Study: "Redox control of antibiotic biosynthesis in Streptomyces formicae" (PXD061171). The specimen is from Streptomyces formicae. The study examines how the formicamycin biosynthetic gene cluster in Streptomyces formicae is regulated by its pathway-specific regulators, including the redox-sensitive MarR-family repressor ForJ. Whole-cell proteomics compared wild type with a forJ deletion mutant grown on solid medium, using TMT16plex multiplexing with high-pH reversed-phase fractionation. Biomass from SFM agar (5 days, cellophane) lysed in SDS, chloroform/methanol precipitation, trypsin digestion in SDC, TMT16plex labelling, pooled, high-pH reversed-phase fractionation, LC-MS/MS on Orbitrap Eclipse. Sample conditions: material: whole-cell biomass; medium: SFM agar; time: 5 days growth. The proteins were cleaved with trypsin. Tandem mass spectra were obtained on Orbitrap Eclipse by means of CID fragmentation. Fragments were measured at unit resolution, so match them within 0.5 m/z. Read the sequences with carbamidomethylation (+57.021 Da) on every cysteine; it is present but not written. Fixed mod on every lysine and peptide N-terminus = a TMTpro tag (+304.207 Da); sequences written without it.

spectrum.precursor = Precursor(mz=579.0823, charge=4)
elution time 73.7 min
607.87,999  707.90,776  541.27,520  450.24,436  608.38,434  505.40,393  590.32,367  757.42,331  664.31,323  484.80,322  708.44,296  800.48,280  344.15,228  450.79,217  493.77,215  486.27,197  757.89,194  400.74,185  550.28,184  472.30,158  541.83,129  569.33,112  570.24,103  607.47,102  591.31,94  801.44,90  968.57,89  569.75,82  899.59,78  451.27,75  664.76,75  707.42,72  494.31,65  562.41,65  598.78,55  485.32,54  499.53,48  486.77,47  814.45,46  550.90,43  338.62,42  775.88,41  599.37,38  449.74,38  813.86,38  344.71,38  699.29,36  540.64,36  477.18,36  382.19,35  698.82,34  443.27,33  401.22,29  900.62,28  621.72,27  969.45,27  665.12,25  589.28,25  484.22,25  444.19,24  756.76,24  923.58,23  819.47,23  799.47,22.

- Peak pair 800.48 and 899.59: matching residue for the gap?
  Gap of 99.11 observed, consistent with residue mass 99.07 for valine (V).

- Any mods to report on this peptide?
  No modifications to list.

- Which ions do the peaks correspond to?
  y6++ (486.27), y9++ (664.31), y11++ (757.42), y11+++ (505.40), b2 (477.18), b3 (590.32), b5 (800.48), b6 (899.59), b12++ (775.88), b13++ (819.47), b7-H2O (968.57), b8-H2O++ (541.27), b8++ or y7++ (550.28), y8++ or b9++ (607.87), b3 isotope (591.31), b5 isotope (801.44), b7-H2O isotope (969.45)

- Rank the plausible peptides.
  DGLPIVSLDQAHSPQK (confidence 0.99)

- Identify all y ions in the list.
  y6, y9 and y11.

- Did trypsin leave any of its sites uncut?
  No missed sites.

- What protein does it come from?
  Radical SAM domain protein (KY5_6968c, A0A291QKE9), residues 19 to 34.